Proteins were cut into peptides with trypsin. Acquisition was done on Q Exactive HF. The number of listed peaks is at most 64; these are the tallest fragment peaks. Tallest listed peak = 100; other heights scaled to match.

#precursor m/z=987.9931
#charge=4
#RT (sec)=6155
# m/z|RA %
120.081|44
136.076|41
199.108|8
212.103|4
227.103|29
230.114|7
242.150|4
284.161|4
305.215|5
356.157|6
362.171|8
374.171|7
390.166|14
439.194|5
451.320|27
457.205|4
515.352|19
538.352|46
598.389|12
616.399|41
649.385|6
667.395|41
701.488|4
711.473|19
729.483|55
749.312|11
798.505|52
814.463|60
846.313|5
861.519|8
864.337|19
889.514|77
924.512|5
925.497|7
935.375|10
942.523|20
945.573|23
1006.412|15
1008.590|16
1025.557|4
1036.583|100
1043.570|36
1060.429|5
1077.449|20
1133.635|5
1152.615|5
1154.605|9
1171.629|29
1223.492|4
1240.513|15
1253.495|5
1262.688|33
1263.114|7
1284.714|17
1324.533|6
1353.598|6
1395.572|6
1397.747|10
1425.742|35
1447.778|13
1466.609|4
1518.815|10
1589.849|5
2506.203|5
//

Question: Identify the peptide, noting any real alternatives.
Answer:
1. [+304.2071]-PLTIC[+57.0215]FPEYPGSNTYEDAAAYIQTQFESK[+304.2071] - 0.99

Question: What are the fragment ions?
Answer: y1 451.320, y2 538.352, y3 667.395, y4 814.463, y5 942.523, y6 1043.570, y7 1171.629, y8 1284.714, y9 1447.778, y10 1518.815, y11 1589.849, b2 515.352, b3 616.399, b4 729.483, b5 889.514, b6 1036.583, b7 1133.635, b8 1262.688, b9 1425.742, y3-H2O 649.385, y5-H2O 924.512, y5-NH3 925.497, y6-H2O 1025.557, y7-NH3 1154.605, y20-H2O 2506.203, b3-H2O 598.389, b4-H2O 711.473, a4 701.488, a5 861.519, a6 1008.590, a9 1397.747, int. PE-CO 199.108, int. QT-H2O 212.103, int. PE 227.103, int. QT 230.114, int. IQ 242.150, int. PGSN 356.157, int. FPE 374.171, int. PEY 390.166, int. PGSNT 457.205, Imm-F 120.081, Imm-Y 136.076, whole tag 305.215

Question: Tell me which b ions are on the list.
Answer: b2, b3, b4, b5, b6, b7, b8 and b9.

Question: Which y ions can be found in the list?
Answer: y1, y2, y3, y4, y5, y6, y7, y8, y9, y10 and y11.